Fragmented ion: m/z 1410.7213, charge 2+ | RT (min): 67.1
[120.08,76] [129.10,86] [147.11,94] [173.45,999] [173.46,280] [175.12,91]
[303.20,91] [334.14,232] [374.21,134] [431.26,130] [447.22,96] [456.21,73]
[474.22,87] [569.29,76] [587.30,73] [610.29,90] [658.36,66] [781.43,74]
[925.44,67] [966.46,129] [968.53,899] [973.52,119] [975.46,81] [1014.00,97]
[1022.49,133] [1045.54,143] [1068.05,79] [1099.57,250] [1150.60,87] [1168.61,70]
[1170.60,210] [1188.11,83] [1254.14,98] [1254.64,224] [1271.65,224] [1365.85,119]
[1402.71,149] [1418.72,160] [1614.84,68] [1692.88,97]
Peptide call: ADFIYENLQIQNNVIHQSYVQGVK (probable, 90%)
Chemical formula: C127H194N34O39; Share of listed intensity explained: 18%; Protein match: GDP-L-fucose synthase (fcl, A0AA86E0G9); Position in protein: 78-101; Organism: Sulfurospirillum multivorans; Stretches of unproven order: A1-F3, E6-L8, Q9-I15, H16-V20, G22-V23
Labelled peaks:
  120.08 imm. F
  129.10 y1-H2O
  147.11 y1
  303.20 y3
  334.14 b3
  431.26 y4
  447.22 b4
  610.29 b5
  966.46 b8
  1045.54 y9

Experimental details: Organisms in this study: Sulfurospirillum multivorans and Sulfurospirillum cavolei NBRC 109482. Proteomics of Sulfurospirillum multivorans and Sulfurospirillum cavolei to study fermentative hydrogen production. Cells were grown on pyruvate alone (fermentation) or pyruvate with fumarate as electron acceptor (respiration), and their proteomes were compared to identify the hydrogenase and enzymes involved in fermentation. Recorded for this sample: material: cells; extract: crude extract, short SDS gel cleanup. Digestion enzyme: trypsin. Instrument used: Orbitrap Fusion. Fragmentation used: HCD.